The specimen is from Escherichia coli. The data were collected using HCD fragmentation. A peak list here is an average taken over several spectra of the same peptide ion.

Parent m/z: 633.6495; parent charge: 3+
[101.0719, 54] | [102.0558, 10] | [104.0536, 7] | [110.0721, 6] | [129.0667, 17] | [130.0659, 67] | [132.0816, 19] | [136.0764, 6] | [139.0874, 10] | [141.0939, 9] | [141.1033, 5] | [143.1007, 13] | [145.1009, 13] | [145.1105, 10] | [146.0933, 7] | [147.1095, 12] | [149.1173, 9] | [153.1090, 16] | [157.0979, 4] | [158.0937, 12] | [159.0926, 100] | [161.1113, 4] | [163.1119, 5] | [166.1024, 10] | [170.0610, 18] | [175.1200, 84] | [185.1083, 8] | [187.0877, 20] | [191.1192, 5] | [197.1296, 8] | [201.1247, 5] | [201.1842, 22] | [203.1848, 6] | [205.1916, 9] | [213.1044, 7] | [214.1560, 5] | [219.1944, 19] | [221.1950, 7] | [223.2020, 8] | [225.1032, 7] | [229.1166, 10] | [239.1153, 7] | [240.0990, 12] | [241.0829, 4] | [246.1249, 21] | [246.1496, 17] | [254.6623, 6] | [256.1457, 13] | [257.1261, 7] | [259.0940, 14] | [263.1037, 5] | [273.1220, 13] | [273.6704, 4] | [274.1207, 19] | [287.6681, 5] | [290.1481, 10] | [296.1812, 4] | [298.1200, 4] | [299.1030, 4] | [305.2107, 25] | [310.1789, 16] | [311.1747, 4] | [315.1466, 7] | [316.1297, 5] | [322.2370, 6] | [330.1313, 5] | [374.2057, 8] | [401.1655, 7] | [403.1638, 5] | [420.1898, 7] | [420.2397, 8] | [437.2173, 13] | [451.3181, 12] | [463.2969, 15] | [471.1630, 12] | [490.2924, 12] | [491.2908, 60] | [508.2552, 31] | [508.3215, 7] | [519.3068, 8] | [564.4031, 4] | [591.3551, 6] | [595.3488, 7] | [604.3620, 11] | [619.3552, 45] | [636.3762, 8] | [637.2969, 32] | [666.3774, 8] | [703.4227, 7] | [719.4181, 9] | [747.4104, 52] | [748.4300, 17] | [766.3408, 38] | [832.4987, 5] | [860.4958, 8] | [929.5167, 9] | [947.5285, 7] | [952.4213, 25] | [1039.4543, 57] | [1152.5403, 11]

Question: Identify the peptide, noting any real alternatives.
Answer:
- (+304.21)-WQQISWEEAFDR, 0.99

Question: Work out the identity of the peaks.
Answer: 101.07 is imm. Q, 102.06 is imm. E, 158.09 is y1-17, 159.09 is imm. W, 175.12 is y1, 201.12 is int. IS, 241.08 is int. EE-18, 246.12 is int. SW-28, 257.13 is int. QQ, 259.09 is int. EE, 263.10 is int. FD, 273.12 is y2-17, 274.12 is int. SW, 290.15 is y2, 298.12 is int. WE-18, 305.21 is intact tag, 316.13 is int. WE, 330.13 is int. EEA, 403.16 is int. SWE, 420.19 is y3-17, 437.22 is y3, 463.30 is a1, 491.29 is b1, 508.26 is y4, 591.36 is a2, 619.36 is b2, 637.30 is y5, 719.42 is a3, 747.41 is b3, 766.34 is y6, 832.50 is a4, 860.50 is b4, 929.52 is b5-18, 947.53 is b5, 952.42 is y7, 1039.45 is y8, 1152.54 is y9

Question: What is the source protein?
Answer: Formate dehydrogenase-O major subunit (fdoG, P32176), residues 121 to 132.

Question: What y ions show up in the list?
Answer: y1, y2, y3, y4, y5, y6, y7, y8 and y9.